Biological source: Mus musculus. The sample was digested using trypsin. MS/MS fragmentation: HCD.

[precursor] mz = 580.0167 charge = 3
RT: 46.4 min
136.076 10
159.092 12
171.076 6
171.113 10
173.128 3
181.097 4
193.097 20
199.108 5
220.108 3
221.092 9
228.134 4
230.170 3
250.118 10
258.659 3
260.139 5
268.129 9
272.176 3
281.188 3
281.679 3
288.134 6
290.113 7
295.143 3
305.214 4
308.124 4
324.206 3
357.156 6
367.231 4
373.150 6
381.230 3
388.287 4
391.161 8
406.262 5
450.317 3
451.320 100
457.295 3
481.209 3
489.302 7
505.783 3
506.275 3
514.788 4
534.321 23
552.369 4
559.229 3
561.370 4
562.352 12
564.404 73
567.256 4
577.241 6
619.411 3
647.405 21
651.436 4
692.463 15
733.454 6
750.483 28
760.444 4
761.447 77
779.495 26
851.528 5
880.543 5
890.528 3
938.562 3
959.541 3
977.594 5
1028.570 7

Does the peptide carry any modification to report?
Yes, the peptide bears a TMTpro tag on the N-terminus and a TMTpro tag on K10.

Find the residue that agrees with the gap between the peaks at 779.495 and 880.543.
With a residue mass of 101.048, threonine (T) matches the gap of 101.048.

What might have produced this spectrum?
(tmtpro)-TQLNPTSLQK(tmtpro) - secure

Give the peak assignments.
171.113 = PT-CO internal, 181.097 = PT-H2O internal, 199.108 = PT internal, 228.134 = LN internal, 281.679 = y2-NH3^2, 305.214 = whole tag, 406.262 = b1, 451.320 = y1, 489.302 = y6^2, 534.321 = b2, 561.370 = y2-H2O, 562.352 = y2-NH3, 619.411 = a3, 647.405 = b3, 692.463 = y3, 733.454 = a4, 761.447 = b4, 779.495 = y4, 880.543 = y5, 959.541 = b6, 977.594 = y6, 1028.570 = b7-H2O

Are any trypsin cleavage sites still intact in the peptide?
No, none.

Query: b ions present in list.
b1, b2, b3, b4 and b6.

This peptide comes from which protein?
Serine/threonine-protein kinase MARK1 (Mark1, Q8VHJ5), residues 94 to 103; number of other genes with the same peptide: 2.

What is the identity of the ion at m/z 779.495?
The peak at m/z 779.495 belongs to y4, i.e. the last 4 residues (SLQK), charge 1+.